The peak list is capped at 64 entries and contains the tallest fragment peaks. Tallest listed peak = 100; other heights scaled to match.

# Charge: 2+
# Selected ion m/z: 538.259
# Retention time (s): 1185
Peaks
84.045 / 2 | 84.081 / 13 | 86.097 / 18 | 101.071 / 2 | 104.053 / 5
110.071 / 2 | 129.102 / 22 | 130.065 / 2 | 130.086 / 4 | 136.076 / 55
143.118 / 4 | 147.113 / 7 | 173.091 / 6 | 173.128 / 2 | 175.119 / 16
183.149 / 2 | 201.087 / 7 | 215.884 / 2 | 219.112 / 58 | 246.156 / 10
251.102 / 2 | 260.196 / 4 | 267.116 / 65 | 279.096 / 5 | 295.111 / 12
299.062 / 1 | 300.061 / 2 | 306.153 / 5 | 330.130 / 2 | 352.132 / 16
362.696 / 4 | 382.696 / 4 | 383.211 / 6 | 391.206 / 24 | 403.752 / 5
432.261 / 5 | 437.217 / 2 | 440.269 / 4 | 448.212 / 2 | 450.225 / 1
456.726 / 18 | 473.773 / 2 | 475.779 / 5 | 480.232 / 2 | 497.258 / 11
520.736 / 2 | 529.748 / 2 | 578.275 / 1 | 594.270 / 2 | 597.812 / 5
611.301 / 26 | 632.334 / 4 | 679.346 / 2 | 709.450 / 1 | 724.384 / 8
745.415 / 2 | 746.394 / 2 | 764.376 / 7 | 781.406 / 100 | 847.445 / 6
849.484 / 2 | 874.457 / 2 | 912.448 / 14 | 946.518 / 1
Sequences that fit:
1) YMGLNNHAR - confident, 99%
Chemical formula: C45H70N16O13S; Calculated mass: 1074.5029 Da; Bond coverage: 8 of 8; Protein match: Isocitrate dehydrogenase [NAD] subunit, mitochondrial (100115212, A0A7M7Q8T7); Protein positions: 325-333; Precursor neutral mass: 1074.503 Da
What each peak is: 781.406 (y_7), 267.116 (a_2), 136.076 (imm. Y), 611.301 (y_5), 391.206 (y_7^2+), 86.097 (imm. L/I), 456.726 (y_8^2+), 352.132 (b_3), 175.119 (y_1), 912.448 (y_8), 295.111 (b_2), 497.258 (y_4), 246.156 (y_2), 724.384 (y_6), 764.376 (y_7-NH3), 383.211 (y_3), 104.053 (imm. M), 306.153 (y_5^2+), 362.696 (y_6^2+), 382.696 (y_7-NH3^2+), 448.212 (y_8-NH3^2+), 529.748 (p-NH3^2+), 594.270 (y_5-NH3), 110.071 (imm. H), 480.232 (y_4-NH3)

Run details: Organism of origin: Nasonia vitripennis. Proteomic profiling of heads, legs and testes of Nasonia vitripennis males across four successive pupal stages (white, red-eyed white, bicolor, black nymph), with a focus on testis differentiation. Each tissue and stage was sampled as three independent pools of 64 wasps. Digestion: trypsin. For these measurements the instrument was Q Exactive HF.